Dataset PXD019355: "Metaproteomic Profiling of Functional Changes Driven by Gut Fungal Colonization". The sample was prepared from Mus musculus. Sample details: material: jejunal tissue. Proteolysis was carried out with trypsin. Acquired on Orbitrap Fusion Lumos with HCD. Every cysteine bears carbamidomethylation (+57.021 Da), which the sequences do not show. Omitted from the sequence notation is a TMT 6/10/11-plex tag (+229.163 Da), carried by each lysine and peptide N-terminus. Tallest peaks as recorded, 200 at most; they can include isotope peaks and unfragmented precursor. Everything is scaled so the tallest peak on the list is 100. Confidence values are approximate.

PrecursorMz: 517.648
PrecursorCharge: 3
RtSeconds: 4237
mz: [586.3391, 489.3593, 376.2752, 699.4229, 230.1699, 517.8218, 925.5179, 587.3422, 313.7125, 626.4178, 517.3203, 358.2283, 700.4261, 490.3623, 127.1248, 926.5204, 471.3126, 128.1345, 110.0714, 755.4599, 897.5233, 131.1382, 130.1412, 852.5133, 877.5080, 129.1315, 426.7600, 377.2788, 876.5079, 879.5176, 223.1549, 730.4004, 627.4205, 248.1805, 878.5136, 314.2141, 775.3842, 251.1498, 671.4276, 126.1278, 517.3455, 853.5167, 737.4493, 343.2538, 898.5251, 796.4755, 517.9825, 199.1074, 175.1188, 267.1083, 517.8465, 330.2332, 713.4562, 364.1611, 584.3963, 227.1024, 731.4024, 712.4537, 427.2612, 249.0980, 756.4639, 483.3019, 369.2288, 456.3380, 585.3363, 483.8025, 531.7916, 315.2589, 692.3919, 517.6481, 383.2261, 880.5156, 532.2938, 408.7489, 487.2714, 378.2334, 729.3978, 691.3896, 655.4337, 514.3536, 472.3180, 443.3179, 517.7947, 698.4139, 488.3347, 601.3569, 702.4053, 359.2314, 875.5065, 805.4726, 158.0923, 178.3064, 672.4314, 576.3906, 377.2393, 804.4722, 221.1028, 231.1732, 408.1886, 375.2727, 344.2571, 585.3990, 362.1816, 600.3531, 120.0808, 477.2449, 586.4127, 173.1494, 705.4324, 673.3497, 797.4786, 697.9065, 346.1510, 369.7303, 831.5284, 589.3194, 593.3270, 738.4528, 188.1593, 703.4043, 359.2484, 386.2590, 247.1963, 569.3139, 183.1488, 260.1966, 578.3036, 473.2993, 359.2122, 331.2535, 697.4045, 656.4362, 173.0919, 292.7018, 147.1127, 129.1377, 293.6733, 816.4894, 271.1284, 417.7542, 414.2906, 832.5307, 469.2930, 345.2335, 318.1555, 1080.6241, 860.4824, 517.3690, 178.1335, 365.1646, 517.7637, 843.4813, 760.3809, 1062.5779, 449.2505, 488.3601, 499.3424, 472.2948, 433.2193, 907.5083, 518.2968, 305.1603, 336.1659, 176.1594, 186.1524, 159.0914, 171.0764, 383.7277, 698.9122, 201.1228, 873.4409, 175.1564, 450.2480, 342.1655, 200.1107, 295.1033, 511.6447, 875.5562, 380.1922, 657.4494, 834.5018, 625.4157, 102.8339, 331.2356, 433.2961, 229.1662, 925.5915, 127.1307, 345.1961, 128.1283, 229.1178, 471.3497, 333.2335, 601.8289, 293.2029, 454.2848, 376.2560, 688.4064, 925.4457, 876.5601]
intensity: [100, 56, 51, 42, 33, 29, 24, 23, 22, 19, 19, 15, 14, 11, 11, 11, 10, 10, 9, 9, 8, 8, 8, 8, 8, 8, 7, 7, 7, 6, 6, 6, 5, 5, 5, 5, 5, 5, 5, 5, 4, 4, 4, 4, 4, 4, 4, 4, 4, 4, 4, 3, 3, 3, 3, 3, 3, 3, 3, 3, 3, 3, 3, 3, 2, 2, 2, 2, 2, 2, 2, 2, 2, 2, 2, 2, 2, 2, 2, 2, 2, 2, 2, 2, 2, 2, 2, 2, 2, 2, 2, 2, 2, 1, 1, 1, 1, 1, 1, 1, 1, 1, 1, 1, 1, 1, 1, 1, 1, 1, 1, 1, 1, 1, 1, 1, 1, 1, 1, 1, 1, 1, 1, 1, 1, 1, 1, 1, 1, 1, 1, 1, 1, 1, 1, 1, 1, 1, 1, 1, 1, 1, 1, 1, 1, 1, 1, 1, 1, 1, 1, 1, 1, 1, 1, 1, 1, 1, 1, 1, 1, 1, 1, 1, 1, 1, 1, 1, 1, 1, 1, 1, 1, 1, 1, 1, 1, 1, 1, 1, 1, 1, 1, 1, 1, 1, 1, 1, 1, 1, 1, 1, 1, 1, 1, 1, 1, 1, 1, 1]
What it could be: {"QLDLPEHLK": "99%"}
Modified residues: only the fixed ones
Molecular formula: C65[13C]8H121N15[15N]2O19
Theoretical neutral mass: 1549.9234 Da
Share of listed intensity explained: 73%
Backbone bonds with an ion: 8 of 8
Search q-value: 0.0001
Source protein: Riboflavin kinase (Rfk, Q8CFV9)
Residues: 129-137
Protein's organism: Mus musculus
Labelled peaks:
mz,ion
110.0714,imm(H)
126.1278,reporter
127.1248,reporter
127.1307,reporter
128.1283,reporter
128.1345,reporter
129.1315,reporter
129.1377,reporter
130.1412,reporter
131.1382,reporter
199.1074,int PE-CO
200.1107,int PE-CO iso1
201.1228,int LD-CO
223.1549,int HL-CO
227.1024,int PE
229.1178,int LD
230.1699,intact tag
231.1732,intact tag iso1
249.0980,int EH-H2O
251.1498,int HL
267.1083,int EH
313.7125,y3^2
314.2141,y3^2 iso1
330.2332,a1
331.2356,a1 iso1
346.1510,int PEH-H2O
358.2283,b1
359.2314,b1 iso1
359.2484,y1-NH3
362.1816,int EHL-H2O
364.1611,int PEH
365.1646,int PEH iso1
369.2288,y4-H2O^2
369.7303,y4-H2O^2 iso1
376.2752,y1
377.2788,y1 iso1
378.2334,y4^2
380.1922,int EHL
417.7542,y5-H2O^2
426.7600,y5^2
427.2612,y5^2 iso1
443.3179,a2
454.2848,b2-NH3
471.3126,b2
471.3497,y2-H2O
472.3180,b2 iso1
477.2449,int LPEH
483.3019,y6^2
483.8025,y6^2 iso1
489.3593,y2
490.3623,y2 iso1
511.6447,parent-H2O^3
517.6481,parent^3
531.7916,b7^2
532.2938,b7^2 iso1
569.3139,b3-NH3
586.3391,b3
587.3422,b3 iso1
626.4178,y3
627.4205,y3 iso1
671.4276,a4
672.4314,a4 iso1
699.4229,b4
700.4261,b4 iso1
737.4493,y4-H2O
738.4528,y4-H2O iso1
755.4599,y4
756.4639,y4 iso1
796.4755,b5
797.4786,b5 iso1
834.5018,y5-H2O
852.5133,y5
853.5167,y5 iso1
897.5233,a6
898.5251,a6 iso1
907.5083,b6-H2O
925.5179,b6
926.5204,b6 iso1
1062.5779,b7
1080.6241,y7
Likely also present: LLQAGFR, charge 2, m/z 517.32; its peaks: y1 175.1188, y4 450.2480, b2 456.3380, y5 578.3036, b3 584.3963, b4 655.4337, y6 691.3896, b5 712.4537